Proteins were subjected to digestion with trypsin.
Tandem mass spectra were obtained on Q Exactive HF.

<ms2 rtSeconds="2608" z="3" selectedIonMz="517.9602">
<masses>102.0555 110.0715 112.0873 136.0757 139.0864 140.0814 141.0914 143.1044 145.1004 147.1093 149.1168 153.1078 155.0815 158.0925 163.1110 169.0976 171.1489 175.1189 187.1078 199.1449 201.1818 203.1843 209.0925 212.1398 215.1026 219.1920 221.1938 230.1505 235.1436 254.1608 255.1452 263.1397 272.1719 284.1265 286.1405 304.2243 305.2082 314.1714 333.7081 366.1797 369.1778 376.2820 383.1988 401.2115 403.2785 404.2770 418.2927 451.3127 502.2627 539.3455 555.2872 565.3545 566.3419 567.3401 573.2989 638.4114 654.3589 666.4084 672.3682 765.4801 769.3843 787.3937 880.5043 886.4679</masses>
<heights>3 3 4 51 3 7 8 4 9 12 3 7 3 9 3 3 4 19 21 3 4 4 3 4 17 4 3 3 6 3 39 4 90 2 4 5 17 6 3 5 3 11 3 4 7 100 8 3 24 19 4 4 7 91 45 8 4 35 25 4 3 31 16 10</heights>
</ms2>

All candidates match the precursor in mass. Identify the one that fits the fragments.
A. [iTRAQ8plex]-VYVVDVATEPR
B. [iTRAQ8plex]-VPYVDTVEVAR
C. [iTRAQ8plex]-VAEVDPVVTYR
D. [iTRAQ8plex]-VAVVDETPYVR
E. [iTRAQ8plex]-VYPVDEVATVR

A
Matched fragment ions of the b and y series: 13 for A, 2 for B, 2 for C, 2 for D and 3 for E.

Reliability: 0.99
Annotation: 404.28 is b1, 567.34 is b2, 272.17 is y2, 136.08 is immonium Y, 573.30 is y5, 255.15 is y2-NH3, 666.41 is b3, 787.39 is y7, 672.37 is y6, 502.26 is y4, 187.11 is internal VD-CO, 175.12 is y1, 539.35 is a2, 215.10 is internal VD, 880.50 is b5, 376.28 is a1, 886.47 is y8, 158.09 is y1-NH3, 638.41 is a3, 235.14 is internal YV-CO, 314.17 is internal VVD, 171.15 is internal VV-CO, 765.48 is b4, 555.29 is y5-H2O, 401.21 is y3, 112.09 is immonium R-NH3, 286.14 is internal DVA, 263.14 is internal YV, 654.36 is y6-H2O, 102.06 is immonium E, 254.16 is y2-H2O, 769.38 is y7-H2O, 199.14 is internal VV, 383.20 is y3-H2O